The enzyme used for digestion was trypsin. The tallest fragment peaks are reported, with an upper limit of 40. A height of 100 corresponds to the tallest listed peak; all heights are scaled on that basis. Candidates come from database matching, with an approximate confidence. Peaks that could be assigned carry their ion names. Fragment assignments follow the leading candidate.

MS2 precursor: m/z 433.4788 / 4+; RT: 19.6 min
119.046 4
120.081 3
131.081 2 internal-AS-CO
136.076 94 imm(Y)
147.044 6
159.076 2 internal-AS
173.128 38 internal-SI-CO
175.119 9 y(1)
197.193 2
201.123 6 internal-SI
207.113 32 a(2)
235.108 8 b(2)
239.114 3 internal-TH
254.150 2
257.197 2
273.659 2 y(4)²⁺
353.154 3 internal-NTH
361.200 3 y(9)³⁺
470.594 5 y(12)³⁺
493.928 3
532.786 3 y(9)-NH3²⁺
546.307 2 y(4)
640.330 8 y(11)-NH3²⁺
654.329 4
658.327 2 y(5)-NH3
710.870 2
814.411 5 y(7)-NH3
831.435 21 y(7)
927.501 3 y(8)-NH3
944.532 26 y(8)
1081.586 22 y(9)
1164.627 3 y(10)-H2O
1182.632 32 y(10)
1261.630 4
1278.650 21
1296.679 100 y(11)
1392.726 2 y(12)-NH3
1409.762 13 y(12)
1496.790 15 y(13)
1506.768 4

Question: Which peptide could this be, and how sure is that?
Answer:
1. YASINTHLGVEQSRR (almost certain)

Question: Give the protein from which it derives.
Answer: non-specific serine/threonine protein kinase (SMACR_01363, A0A8S8ZYD9), residues 182 to 196.

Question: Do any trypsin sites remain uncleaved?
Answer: 1, on the C-terminal side of R14.

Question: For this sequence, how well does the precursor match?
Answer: The expected m/z is 433.4788, making the error +0.1 ppm.